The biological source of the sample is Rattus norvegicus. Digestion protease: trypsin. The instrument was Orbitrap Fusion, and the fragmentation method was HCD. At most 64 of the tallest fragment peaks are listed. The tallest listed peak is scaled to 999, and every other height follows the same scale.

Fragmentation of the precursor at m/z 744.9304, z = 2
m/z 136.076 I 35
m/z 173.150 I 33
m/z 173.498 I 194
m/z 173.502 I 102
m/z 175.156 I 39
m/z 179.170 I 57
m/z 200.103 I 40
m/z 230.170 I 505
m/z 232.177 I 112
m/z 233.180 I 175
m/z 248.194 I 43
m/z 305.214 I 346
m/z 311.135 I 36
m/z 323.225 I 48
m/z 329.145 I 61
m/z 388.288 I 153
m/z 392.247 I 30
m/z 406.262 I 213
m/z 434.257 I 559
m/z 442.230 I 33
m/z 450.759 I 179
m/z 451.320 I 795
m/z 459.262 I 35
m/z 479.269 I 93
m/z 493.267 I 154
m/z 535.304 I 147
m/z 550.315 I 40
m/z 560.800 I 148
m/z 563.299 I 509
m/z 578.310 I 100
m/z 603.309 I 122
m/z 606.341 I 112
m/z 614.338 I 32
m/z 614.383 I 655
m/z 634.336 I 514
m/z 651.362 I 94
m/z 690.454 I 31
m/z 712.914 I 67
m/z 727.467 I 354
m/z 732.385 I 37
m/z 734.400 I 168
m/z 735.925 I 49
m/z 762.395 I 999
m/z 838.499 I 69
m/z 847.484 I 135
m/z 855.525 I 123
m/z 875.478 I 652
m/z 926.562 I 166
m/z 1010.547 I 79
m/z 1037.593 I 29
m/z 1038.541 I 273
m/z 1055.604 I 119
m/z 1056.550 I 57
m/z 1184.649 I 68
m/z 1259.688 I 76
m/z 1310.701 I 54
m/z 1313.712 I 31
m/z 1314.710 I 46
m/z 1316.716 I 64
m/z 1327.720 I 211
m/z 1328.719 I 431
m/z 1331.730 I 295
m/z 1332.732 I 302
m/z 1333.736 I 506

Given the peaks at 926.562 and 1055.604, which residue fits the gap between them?
It works out to 129.042, which fits glutamate (E) (residue mass 129.043).

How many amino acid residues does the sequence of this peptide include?
The peptide is 7 residues long.

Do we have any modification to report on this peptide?
Yes, this peptide carries a TMTpro tag on the N-terminus and a TMTpro tag on K7.

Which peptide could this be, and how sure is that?
1. (+304.21)-EEAQLYK(+304.21) | almost certain

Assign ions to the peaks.
136.076: immonium Y; 200.103: int. AQ; 305.214: whole tag; 311.135: int. EAQ-H2O; 329.145: int. EAQ; 406.262: a1; 434.257: b1; 442.230: int. EAQL; 451.320: y1; 535.304: a2; 563.299: b2; 606.341: a3; 614.383: y2; 634.336: b3; 727.467: y3; 734.400: a4; 735.925: p-H2O^2; 762.395: b4; 838.499: y4-NH3; 847.484: a5; 855.525: y4; 875.478: b5; 926.562: y5; 1010.547: a6; 1037.593: y6-H2O; 1038.541: b6; 1055.604: y6

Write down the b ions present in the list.
b1, b2, b3, b4, b5 and b6.

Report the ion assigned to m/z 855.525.
That's y4 at m/z 855.525, in other words the last 4 residues (QLYK), charge 1+.

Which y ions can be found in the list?
y1, y2, y3, y4, y5 and y6.

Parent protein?
Exocyst complex component 3 (Exoc3, Q62825), residues 477 to 483.